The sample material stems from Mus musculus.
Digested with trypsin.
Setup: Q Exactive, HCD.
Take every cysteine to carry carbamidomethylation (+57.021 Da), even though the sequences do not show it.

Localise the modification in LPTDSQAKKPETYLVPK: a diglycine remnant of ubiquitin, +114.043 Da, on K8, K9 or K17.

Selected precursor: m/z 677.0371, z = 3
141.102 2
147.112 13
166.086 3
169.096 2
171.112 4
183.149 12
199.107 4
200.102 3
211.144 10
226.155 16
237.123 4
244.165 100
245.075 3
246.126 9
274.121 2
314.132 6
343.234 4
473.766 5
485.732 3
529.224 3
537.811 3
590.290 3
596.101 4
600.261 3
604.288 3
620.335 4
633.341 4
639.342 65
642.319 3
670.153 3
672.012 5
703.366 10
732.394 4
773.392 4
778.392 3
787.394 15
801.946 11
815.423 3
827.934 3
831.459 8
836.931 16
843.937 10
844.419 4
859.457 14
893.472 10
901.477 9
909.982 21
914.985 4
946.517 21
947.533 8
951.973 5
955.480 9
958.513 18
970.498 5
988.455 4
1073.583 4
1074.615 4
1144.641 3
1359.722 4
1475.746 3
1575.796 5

Ion evidence (y9^2 at 537.811, b8 at 955.480 and y9 at 1074.615) fits K8, not K9. K8 accounts for y2 at 244.165, b13^2 at 787.394 and y8 at 946.517, which K17 cannot do. K8 is the modified position, so the peptide reads LPTDSQAK[GG]KPETYLVPK.

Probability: 99%
Identified fragments:
* 147.11 = y1
* 244.17 = y2
* 343.23 = y3
* 946.52 = y8
* 473.77 = y8^2
* 1074.62 = y9
* 537.81 = y9^2
* 801.95 = y13^2
* 859.46 = y14^2
* 909.98 = y15^2
* 958.51 = y16^2
* 639.34 = y16^3
* 211.14 = b2
* 955.48 = b8
* 787.39 = b13^2
* 843.94 = b14^2
* 893.47 = b15^2
* 226.16 = y2-H2O
* 831.46 = y7-H2O
* 901.48 = y15-NH3^2
* 778.39 = b13-H2O^2
* 183.15 = a2
* 171.11 = int PT-CO
* 199.11 = int PT
* 200.10 = int QA
* 314.13 = int PTD
* 529.22 = int PTDSQ
* 600.26 = int PTDSQA
* 703.37 = int PETYLV